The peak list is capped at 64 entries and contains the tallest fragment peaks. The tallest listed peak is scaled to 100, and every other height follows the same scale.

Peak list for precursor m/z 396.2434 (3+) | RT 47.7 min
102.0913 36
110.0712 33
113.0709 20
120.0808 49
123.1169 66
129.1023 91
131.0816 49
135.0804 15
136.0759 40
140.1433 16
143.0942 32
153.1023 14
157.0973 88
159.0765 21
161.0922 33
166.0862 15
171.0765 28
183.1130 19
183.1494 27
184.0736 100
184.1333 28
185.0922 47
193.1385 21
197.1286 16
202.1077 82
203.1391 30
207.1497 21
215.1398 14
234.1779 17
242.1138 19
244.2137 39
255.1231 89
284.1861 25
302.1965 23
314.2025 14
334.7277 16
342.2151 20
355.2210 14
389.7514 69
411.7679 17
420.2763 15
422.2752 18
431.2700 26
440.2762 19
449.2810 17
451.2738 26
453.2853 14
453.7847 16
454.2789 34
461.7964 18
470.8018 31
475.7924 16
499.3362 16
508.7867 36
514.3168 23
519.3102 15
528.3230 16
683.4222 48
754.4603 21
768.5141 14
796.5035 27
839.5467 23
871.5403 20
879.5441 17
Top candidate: SPLRTKLTSAL
Certainty: confident
Modified residues: none; Molecular formula: C52H95N15O16; Theoretical neutral mass: 1185.7081 Da; Matched intensity: 25%; Bond coverage: 6 of 10; Source protein: Interferon-induced protein with tetratricopeptide repeats 5 (IFIT5, Q13325); Species: Homo sapiens; Observed mass: 1185.708 Da
Fragment annotation:
ion	m/z
a2	157.0973
b2	185.0922
y2	203.1391
b6^2	342.2151
b7-H2O^2	389.7514
b8-H2O^2	440.2762
b8^2	449.2810
b4	454.2789
internal LRTK	499.3362
b10-H2O^2	519.3102
b6	683.4222
a7	768.5141
b7	796.5035
y8-H2O	871.5403
b8-H2O	879.5441

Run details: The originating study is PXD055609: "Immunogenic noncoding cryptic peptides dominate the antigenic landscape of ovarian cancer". The specimen is from Homo sapiens. Conditions of this sample: clinical group: metastatic ovarian cancer; extract: HLA class I immunopeptidome. There was no protease digestion in this experiment. For these measurements the instrument was Orbitrap Eclipse and fragmentation was done by HCD.